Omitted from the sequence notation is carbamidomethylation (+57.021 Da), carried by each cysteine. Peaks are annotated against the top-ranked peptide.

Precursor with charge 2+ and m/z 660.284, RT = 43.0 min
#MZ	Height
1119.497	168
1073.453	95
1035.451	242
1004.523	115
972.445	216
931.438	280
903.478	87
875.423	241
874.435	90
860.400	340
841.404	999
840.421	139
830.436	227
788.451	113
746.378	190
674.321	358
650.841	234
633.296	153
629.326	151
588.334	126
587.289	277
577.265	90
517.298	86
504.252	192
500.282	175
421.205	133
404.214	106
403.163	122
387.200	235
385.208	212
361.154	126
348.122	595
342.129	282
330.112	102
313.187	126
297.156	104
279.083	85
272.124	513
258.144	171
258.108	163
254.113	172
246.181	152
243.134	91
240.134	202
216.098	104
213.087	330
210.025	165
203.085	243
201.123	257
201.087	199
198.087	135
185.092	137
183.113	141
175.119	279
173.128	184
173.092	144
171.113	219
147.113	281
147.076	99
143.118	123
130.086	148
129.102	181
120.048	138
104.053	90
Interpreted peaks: 175.119 y1, 387.200 y3, 500.282 y4, 629.326 y5, 841.404 y7, 421.205 y7^2, 972.445 y8, 201.087 b2, 348.122 b3, 330.112 b3-18, 173.092 a2, 342.129 internal PDE, 104.053 M immonium
Proposed sequence: AEM[Oxidation]MPDELPDR
ID confidence: high
Competing matches: n/a
Molecular formula: C53H86N14O21S2; Calculated monoisotopic mass: 1318.5533 Da; Explained intensity: 28%; Protein: Thypedin (PLOB_00027377, A0ABN8NT82)

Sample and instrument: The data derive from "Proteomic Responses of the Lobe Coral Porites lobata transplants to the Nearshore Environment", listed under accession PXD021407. Organism of origin: Porites lobata. The sample: material: coral fragment; extract: host S9 post-mitochondrial protein fraction, tryptic digest. Digest: trypsin. Data were collected with HCD fragmentation on Q Exactive.